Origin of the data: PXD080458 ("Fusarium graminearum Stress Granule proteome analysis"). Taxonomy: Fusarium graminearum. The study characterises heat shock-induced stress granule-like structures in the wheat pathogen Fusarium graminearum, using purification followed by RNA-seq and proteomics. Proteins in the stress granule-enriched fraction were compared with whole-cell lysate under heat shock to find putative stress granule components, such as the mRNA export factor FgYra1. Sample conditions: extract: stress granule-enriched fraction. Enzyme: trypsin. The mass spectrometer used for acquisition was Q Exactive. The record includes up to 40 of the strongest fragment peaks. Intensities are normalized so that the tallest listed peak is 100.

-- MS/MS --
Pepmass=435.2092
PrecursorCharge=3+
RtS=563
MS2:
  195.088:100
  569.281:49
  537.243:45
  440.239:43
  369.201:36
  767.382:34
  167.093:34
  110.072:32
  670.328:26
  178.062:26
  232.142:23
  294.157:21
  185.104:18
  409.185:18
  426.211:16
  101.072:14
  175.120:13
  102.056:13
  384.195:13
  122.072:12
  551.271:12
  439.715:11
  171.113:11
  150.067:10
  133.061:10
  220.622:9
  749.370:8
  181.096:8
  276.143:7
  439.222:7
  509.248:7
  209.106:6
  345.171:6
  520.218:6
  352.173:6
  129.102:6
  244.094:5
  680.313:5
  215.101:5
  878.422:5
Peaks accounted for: b2+ (195.088); y5+ (569.281); b5+ (537.243); y4+ (440.239); y3+ (369.201); y7+ (767.382); a2+ (167.093); H immonium (110.072); y6+ (670.328); y2+ (232.142); b3+ (294.157); y3++ (185.104); b4+ (409.185); Q immonium (101.072); y1+ (175.120); E immonium (102.056); y7++ (384.195); y5-H2O+ (551.271); y8-NH3++ (439.715); y4++ (220.622); y7-H2O+ (749.370); y8-H2O++ (439.222); a5+ (509.248); b5-NH3+ (520.218); y3-NH3+ (352.173); internal-DQ (244.094); internal-VD (215.101); y8-NH3+ (878.422)
Best candidate: GHVDQPTEAHGR
Probability correct: 99%
Formula: C53H82N20O19 | Monoisotopic mass: 1302.6065 Da | Backbone bonds with an ion: 10 of 11 | Observed mass: 1302.606 Da | Stretches of unproven order: G1-H2